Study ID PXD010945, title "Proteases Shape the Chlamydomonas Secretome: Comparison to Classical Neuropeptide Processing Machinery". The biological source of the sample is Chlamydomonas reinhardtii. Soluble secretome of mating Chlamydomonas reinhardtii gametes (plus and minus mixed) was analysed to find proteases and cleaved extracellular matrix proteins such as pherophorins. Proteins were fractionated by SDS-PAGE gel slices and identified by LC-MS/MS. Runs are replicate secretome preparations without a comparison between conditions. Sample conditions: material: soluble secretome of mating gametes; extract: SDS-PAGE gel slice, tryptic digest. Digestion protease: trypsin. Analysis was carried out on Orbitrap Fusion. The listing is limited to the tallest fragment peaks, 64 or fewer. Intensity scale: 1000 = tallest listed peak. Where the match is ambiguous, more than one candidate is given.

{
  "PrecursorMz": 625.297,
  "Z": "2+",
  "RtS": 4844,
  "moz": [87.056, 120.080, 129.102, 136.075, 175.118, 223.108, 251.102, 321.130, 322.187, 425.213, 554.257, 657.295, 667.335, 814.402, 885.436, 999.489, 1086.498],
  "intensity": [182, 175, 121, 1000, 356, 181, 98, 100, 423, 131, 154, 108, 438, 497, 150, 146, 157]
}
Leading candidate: YSNAFLEYSR
Chance of being right: 0.99
Other candidates: none close
Modified residues: none
Calculated monoisotopic mass: 1248.5775 Da
Share of listed intensity explained: 79%
Backbone bonds with an ion: 7 of 9
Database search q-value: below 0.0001
Protein match: Nucleoside phosphorylase domain-containing protein (CHLRE_08g363300v5, A0A2K3DGN8)
Protein positions: 364-373
Protein's organism: Chlamydomonas reinhardtii
Observed mass: 1248.579 Da
Order not fixed by the main ion series: Y1-S2, Y8-S9
Peak assignments: 87.06 N immonium, 120.08 F immonium, 136.08 Y immonium, 175.12 y1+, 223.11 a2+, 251.10 b2+, 425.21 y3+, 554.26 y4+, 667.34 y5+, 814.40 y6+, 885.44 y7+, 999.49 y8+